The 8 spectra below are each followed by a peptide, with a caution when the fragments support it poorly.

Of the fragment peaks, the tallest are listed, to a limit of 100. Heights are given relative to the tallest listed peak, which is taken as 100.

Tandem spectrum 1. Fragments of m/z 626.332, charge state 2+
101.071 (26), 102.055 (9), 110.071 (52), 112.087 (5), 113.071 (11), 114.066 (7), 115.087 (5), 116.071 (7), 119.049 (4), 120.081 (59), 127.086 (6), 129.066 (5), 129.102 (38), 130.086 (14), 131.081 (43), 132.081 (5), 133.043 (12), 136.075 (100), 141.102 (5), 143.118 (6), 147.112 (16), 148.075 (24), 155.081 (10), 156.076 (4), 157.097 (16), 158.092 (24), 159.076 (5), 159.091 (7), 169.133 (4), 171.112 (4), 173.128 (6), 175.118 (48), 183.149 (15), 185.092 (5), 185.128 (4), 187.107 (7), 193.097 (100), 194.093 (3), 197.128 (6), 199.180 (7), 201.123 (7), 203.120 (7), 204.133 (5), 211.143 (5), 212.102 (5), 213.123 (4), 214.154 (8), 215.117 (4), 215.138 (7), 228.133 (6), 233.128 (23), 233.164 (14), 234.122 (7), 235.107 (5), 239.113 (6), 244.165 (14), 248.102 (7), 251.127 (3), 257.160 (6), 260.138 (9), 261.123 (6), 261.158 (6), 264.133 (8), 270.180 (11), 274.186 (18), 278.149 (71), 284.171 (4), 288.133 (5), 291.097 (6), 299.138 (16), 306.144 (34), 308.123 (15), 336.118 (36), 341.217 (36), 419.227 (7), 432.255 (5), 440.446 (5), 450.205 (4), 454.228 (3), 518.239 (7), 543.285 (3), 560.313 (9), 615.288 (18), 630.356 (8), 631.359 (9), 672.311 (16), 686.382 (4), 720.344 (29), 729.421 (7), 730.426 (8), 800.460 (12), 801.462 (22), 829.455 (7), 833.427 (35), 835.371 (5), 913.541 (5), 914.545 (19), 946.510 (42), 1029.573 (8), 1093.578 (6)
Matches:
1. (cam)-TFLLC(cam)QGTVR 80%
Assigned peaks:
imm(Q): 101.071
imm(R-NH3): 112.087
imm(F): 120.081
a1: 131.081
imm(C(cam)): 133.043
y1-NH3: 158.092
b1: 159.076
y1: 175.118
y2-NH3: 257.160
y2: 274.186
a2: 278.149
b2-H2O: 288.133
b2: 306.144
b3: 419.227
y4: 432.255
y5-NH3: 543.285
y5: 560.313
y6: 720.344
y7: 833.427
y8: 946.510
y9: 1093.578

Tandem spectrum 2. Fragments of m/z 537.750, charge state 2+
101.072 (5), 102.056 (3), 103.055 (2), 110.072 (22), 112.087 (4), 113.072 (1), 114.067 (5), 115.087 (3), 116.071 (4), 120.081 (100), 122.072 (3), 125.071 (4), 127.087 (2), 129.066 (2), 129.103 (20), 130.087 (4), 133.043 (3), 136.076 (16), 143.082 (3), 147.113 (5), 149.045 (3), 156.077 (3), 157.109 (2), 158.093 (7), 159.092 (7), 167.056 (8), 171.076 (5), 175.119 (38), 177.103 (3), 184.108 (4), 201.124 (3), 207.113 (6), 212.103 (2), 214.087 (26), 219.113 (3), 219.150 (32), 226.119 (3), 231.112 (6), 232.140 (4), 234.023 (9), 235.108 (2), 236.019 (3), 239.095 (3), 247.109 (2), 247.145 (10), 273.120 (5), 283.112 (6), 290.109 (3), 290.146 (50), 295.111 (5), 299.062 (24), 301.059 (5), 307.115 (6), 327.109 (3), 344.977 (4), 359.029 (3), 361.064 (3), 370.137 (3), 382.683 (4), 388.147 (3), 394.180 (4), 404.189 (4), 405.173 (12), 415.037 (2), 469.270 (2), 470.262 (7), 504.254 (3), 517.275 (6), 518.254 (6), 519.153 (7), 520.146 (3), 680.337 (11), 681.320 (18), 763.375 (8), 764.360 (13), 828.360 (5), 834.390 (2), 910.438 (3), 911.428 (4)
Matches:
1. VFM(ox)YLN(deam)DR 99%
Calculated mass: 1073.4852 Da
Explained intensity: 51%
Backbone bonds with an ion: 6 of 7
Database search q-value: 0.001
Assigned peaks:
imm(R-NH3): 112.087
imm(F): 120.081
imm(Y): 136.076
y1-H2O: 157.109
y1-NH3: 158.093
y1: 175.119
a2: 219.150
b2: 247.145
y2-NH3: 273.120
y2: 290.146
internal FM(ox): 295.111
y3-NH3: 388.147
b3: 394.180
y3: 405.173
y4: 518.254
y5: 681.320
y6-CH4SO: 764.360
y6: 828.360
y7-CH4SO: 911.428

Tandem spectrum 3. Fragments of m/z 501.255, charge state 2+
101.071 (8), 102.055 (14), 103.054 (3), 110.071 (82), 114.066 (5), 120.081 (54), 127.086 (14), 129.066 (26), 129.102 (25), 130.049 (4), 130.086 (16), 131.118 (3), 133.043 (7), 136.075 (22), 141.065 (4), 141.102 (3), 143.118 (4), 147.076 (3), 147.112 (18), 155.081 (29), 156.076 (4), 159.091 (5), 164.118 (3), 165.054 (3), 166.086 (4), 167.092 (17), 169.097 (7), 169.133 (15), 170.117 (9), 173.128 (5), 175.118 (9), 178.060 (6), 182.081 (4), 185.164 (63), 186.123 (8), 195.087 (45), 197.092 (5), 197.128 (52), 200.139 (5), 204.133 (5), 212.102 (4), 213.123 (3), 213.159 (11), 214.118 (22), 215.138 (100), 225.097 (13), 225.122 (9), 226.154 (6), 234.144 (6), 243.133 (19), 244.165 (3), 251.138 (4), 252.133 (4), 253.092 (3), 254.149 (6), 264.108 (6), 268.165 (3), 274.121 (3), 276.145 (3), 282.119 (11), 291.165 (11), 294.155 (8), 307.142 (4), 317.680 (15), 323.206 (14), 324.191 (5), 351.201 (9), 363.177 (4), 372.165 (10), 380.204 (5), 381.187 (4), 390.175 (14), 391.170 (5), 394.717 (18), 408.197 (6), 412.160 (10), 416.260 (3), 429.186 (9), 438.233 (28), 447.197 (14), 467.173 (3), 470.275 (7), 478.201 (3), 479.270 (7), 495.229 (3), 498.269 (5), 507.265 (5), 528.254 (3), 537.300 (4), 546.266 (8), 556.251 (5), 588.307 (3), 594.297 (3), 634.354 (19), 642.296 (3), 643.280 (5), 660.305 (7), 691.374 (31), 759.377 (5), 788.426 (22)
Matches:
1. EIVNVGHSF 99%
Calculated mass: 1000.4978 Da
Explained intensity: 36%
Backbone bonds with an ion: 6 of 8
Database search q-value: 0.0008
Assigned peaks:
a1: 102.055
imm(H): 110.071
imm(F): 120.081
y1: 166.086
a2: 215.138
b2-H2O: 225.122
b2: 243.133
internal GHS-H2O: 264.108
internal GHS: 282.119
internal VGH: 294.155
b3-H2O: 324.191
y3-H2O: 372.165
internal VGHS: 381.187
y3: 390.175
internal NVGH: 408.197
y4-H2O: 429.186
b4-H2O: 438.233
y4: 447.197
y5-H2O: 528.254
b5-H2O: 537.300
y5: 546.266
y6-H2O: 642.296
y6-NH3: 643.280
y6: 660.305
y7: 759.377

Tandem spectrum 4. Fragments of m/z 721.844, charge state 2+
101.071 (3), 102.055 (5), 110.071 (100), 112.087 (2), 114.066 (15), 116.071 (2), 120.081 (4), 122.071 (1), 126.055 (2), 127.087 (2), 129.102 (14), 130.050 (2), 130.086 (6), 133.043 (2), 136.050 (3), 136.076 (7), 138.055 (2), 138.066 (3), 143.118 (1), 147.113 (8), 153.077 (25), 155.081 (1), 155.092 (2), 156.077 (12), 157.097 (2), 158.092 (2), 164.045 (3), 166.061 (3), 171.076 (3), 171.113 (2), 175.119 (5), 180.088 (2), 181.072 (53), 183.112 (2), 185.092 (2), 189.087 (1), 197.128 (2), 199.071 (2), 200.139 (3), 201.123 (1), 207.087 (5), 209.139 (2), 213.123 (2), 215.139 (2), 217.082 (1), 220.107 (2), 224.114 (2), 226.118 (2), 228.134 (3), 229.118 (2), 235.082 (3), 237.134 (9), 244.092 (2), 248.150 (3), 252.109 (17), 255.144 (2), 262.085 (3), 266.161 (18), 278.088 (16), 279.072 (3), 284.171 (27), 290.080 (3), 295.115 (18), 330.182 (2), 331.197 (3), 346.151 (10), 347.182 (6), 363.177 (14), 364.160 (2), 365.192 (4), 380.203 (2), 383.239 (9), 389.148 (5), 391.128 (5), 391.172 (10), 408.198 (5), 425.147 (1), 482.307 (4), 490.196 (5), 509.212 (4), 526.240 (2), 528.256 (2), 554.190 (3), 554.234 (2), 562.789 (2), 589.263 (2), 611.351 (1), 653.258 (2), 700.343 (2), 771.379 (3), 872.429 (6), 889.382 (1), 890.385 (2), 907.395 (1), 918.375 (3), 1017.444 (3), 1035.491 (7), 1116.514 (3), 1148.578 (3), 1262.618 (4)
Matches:
1. (carb)-HNLYTC(cam)EVVHK 90%
Calculated mass: 1441.6772 Da
Explained intensity: 67%
Backbone bonds with an ion: 10 of 10
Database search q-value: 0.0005
Assigned peaks:
imm(E): 102.055
imm(H): 110.071
y1-H2O: 129.102
y1-NH3: 130.086
imm(C(cam)): 133.043
imm(Y): 136.076
y1: 147.113
a1: 153.077
b1: 181.072
internal NL-CO: 200.139
internal EV-CO: 201.123
internal VH-CO: 209.139
internal NL: 228.134
internal EV: 229.118
internal VH: 237.134
internal TC(cam): 262.085
y2-H2O: 266.161
b2-NH3: 278.088
y2: 284.171
internal C(cam)E: 290.080
b2: 295.115
a3: 380.203
y3: 383.239
internal C(cam)EV: 389.148
internal TC(cam)E: 391.128
b3-NH3: 391.172
b3: 408.198
internal YTC(cam): 425.147
y4: 482.307
internal TC(cam)EV: 490.196
internal YTC(cam)E: 554.190
b4-NH3: 554.234
y5: 611.351
y6: 771.379
y7: 872.429
y8: 1035.491
y9: 1148.578
y10: 1262.618

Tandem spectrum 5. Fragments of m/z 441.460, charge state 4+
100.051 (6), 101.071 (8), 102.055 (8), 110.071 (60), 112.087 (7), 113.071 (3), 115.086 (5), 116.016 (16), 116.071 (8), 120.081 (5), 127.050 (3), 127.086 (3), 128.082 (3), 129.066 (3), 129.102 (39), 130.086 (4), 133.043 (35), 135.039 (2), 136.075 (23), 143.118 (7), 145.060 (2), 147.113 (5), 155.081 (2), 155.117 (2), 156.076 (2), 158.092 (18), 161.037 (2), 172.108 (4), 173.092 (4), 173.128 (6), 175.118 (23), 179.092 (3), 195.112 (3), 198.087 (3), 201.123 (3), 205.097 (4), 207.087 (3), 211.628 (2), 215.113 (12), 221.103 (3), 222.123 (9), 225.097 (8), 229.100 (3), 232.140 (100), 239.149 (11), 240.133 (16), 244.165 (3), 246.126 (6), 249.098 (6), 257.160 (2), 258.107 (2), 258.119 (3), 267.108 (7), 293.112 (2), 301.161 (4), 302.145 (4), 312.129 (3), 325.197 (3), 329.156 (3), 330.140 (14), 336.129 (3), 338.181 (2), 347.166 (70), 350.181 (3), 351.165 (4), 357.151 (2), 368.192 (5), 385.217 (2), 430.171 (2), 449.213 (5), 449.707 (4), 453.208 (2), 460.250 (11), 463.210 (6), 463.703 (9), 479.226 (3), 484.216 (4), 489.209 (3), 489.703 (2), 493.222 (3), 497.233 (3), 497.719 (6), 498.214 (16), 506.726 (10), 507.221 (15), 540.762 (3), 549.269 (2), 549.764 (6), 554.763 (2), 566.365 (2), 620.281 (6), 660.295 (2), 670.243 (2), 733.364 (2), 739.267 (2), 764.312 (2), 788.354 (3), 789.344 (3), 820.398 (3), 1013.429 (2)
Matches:
1. QKQEYEHSIC(cam)IN(deam)GR 99%
Calculated mass: 1761.8104 Da
Explained intensity: 70%
Backbone bonds with an ion: 10 of 13
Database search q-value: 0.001
Assigned peaks:
a1: 101.071
imm(E): 102.055
imm(H): 110.071
imm(R-NH3): 112.087
b2-H2O²⁺: 120.081
imm(C(cam)): 133.043
imm(Y): 136.075
y1-NH3: 158.092
internal SI-CO: 173.128
y1: 175.118
internal SI: 201.123
internal HS-H2O: 207.087
y2-NH3: 215.113
internal HS: 225.097
y2: 232.140
b2-H2O: 239.149
b2-NH3: 240.133
internal EH-H2O: 249.098
b2: 257.160
internal QE: 258.107
internal EH: 267.108
internal EY: 293.112
y3-H2O: 329.156
y3-NH3: 330.140
internal HSI: 338.181
y3: 347.166
b3-NH3: 368.192
b3: 385.217
internal YEH: 430.171
y4: 460.250
b7-H2O²⁺: 463.210
b7-NH3²⁺: 463.703
y8²⁺: 479.226
b4-NH3: 497.233
internal HSIC(cam): 498.214
b8-H2O²⁺: 506.726
b8-NH3²⁺: 507.221
internal KQEY: 549.269
y5: 620.281
b5-NH3: 660.295
y6: 733.364
b6-H2O: 788.354
b6-NH3: 789.344
y7: 820.398
b8-NH3: 1013.429

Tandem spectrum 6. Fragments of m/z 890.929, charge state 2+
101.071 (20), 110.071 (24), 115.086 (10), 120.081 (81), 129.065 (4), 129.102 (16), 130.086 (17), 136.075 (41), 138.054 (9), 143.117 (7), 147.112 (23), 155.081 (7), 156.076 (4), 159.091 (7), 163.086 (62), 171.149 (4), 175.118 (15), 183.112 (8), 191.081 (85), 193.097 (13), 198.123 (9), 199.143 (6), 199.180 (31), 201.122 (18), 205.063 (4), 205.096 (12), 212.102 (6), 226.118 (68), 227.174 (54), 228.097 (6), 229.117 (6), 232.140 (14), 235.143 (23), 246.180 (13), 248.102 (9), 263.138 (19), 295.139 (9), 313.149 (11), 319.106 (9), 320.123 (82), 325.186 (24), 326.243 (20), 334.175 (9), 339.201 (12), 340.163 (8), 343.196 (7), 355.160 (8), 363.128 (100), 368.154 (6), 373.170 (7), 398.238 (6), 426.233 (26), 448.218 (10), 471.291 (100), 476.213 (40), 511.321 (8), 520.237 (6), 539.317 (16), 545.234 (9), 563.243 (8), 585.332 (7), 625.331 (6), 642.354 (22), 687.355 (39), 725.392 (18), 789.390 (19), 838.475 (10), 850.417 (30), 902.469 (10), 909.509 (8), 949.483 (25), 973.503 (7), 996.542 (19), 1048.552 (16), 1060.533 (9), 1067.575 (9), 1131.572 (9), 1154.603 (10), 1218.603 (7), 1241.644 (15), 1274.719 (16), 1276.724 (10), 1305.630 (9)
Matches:
1. (carb)-FGDLSSASAIM(ox)GNPQVK 90%
Calculated mass: 1779.8461 Da
Explained intensity: 59%
Backbone bonds with an ion: 15 of 16
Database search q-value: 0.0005
Assigned peaks:
imm(Q): 101.071
imm(F): 120.081
y1-H2O: 129.102
y1-NH3: 130.086
y1: 147.112
a1: 163.086
internal LS-H2O: 183.112
b1: 191.081
internal PQ-CO: 198.123
internal LS: 201.122
internal M(ox)G: 205.063
internal NP: 212.102
internal PQ: 226.118
internal DL: 229.117
y2: 246.180
b2: 248.102
internal M(ox)GN: 319.106
internal PQV: 325.186
internal NPQ: 340.163
internal ASAI: 343.196
b3: 363.128
internal GDLS: 373.170
a4: 448.218
y4: 471.291
b4: 476.213
b5-H2O: 545.234
b5: 563.243
y5: 585.332
y6-NH3: 625.331
y6: 642.354
y7-CH4SO: 725.392
y7: 789.390
y8-CH4SO: 838.475
y8: 902.469
y9-CH4SO: 909.509
y9: 973.503
y10-CH4SO: 996.542
y10: 1060.533
y11-CH4SO: 1067.575
y11: 1131.572
y12-CH4SO: 1154.603
y12: 1218.603
y13-CH4SO: 1241.644
y13: 1305.630

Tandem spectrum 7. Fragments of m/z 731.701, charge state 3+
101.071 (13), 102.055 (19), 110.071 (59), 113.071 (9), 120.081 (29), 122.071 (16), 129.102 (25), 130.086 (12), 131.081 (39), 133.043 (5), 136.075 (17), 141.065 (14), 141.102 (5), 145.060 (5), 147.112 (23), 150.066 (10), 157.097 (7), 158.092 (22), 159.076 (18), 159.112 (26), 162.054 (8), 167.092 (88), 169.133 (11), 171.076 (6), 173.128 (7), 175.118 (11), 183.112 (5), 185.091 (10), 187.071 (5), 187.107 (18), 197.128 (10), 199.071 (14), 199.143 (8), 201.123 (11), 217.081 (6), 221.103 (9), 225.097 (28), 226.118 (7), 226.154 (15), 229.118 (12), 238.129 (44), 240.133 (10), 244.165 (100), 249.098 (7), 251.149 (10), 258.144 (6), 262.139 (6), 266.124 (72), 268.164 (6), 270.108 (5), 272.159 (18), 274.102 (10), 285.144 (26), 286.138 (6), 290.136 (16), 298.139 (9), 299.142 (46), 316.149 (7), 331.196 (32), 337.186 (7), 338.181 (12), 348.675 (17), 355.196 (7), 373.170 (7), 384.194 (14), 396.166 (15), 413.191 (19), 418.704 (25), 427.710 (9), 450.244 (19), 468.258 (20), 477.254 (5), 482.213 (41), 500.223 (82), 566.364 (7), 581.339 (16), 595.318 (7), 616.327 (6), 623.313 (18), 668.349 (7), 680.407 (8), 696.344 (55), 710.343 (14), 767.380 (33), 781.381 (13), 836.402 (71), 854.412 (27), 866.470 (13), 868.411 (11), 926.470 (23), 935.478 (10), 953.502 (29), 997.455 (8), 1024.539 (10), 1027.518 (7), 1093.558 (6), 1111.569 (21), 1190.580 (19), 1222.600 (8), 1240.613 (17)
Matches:
1. (cam)-HAFSPVASVESASGEVLHSPK 65%
2. H(cam)AFSPVASVESASGEVLHSPK 10%
The peaks do not settle the modification site.
Assigned peaks for the first candidate:
imm(E): 102.055
imm(H): 110.071
imm(F): 120.081
y1-H2O: 129.102
y1-NH3: 130.086
internal AS-CO: 131.081
internal AS-H2O: 141.065
internal SG: 145.060
y1: 147.112
y3-H2O²⁺: 157.097
internal AS: 159.076
internal SV-CO: 159.112
a1: 167.092
internal PV-CO: 169.133
internal SP: 185.091
internal GE: 187.071
internal SV: 187.107
internal PV: 197.128
internal ES-H2O: 199.071
internal VE-CO: 201.123
internal ES: 217.081
internal HS: 225.097
y4-NH3²⁺: 226.118
y2-H2O: 226.154
internal VE: 229.118
a2: 238.129
internal VAS-H2O: 240.133
y2: 244.165
internal LH: 251.149
internal VAS: 258.144
b2: 266.124
internal PVA: 268.164
internal SGE: 274.102
internal GEV: 286.138
b5-H2O²⁺: 290.136
internal SVE-H2O: 298.139
b5²⁺: 299.142
internal SVE: 316.149
y3: 331.196
internal LHS: 338.181
b6²⁺: 348.675
internal SPVA: 355.196
internal SGEV: 373.170
b7²⁺: 384.194
b3: 413.191
b8-H2O²⁺: 418.704
b8²⁺: 427.710
y4-H2O: 450.244
y4: 468.258
b4-H2O: 482.213
b4: 500.223
y5: 581.339
a6: 668.349
y6: 680.407
b6: 696.344
b7: 767.380
b8-H2O: 836.402
b8: 854.412
y8: 866.470
b9-H2O: 935.478
y10: 1024.539
y11-H2O: 1093.558
y11: 1111.569

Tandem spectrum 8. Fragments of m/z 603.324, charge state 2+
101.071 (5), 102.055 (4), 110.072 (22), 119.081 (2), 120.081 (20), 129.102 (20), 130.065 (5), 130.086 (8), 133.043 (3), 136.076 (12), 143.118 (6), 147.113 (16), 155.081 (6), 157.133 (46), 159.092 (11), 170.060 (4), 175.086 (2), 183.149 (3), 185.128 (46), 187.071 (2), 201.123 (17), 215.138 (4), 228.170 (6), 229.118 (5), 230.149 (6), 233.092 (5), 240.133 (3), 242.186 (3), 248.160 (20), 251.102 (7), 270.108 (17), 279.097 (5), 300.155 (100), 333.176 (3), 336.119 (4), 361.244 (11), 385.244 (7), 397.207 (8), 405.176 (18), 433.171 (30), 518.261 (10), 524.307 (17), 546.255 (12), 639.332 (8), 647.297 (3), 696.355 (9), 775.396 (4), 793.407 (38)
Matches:
1. LADLPGN(deam)YITK 99%
Calculated mass: 1204.6340 Da
Explained intensity: 76%
Backbone bonds with an ion: 9 of 10
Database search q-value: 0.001
Assigned peaks:
y1-H2O: 129.102
y1-NH3: 130.086
imm(Y): 136.076
y1: 147.113
internal PG: 155.081
a2: 157.133
b2: 185.128
internal AD: 187.071
internal DL-CO: 201.123
internal IT: 215.138
internal DL: 229.118
y2-H2O: 230.149
y2: 248.160
internal N(deam)Y-CO: 251.102
internal PGN(deam): 270.108
internal N(deam)Y: 279.097
b3: 300.155
internal GN(deam)Y: 336.119
y3: 361.244
y7²⁺: 397.207
internal PGN(deam)Y: 433.171
y4: 524.307
internal PGN(deam)YI: 546.255
y5: 639.332
y6: 696.355
y7-H2O: 775.396
y7: 793.407

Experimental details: Organism(s): Rattus norvegicus. Enzyme used for proteolysis: trypsin.